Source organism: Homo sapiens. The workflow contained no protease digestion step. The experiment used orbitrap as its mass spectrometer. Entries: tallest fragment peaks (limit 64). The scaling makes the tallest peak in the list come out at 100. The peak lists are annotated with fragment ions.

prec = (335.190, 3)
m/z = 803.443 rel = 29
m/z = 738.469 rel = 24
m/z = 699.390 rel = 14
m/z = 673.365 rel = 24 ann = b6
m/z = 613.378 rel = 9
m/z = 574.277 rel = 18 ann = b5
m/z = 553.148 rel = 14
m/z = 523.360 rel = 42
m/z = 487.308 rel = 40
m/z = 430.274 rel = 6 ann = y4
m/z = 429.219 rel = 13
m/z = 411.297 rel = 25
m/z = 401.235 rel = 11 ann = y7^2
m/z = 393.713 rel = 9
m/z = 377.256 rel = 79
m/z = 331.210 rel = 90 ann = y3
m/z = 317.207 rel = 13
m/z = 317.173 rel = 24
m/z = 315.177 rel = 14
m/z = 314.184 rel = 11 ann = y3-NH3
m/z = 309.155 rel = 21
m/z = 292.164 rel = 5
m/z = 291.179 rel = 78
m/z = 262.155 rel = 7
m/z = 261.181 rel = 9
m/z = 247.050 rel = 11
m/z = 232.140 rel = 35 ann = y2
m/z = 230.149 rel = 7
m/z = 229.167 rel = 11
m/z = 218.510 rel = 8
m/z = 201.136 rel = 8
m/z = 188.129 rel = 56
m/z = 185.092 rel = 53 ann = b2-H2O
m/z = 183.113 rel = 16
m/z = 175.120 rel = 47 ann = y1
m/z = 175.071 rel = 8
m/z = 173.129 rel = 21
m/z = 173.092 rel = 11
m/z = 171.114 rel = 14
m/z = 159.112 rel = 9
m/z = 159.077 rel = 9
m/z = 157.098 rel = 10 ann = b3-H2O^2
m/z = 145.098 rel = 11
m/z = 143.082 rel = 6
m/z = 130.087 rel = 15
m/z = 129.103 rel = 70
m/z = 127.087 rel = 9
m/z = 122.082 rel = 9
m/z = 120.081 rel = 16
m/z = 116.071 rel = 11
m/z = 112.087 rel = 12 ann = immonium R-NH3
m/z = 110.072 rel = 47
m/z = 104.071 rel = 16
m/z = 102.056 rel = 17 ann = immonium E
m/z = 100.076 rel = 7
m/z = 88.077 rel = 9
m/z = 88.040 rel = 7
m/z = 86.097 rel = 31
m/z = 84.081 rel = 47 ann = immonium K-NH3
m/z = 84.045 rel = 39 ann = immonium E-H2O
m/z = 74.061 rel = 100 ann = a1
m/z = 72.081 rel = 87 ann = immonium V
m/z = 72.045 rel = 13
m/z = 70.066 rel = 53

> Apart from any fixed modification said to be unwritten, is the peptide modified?
No modifications to list.

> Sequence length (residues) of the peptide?
Residues: 9.

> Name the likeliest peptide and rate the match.
TTKNEVVGR, probability 0.99

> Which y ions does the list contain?
y1, y2, y3, y4 and y7.

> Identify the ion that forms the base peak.
m/z 74.061 is assigned as a1, that is, the first residue (T), charge 1+, minus CO.

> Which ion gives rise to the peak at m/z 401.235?
That peak, m/z 401.235, is y7^2: the last 7 residues (KNEVVGR), charge 2+.

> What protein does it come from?
Synaptotagmin-11 (SYT11, Q9BT88), residues 387 to 395.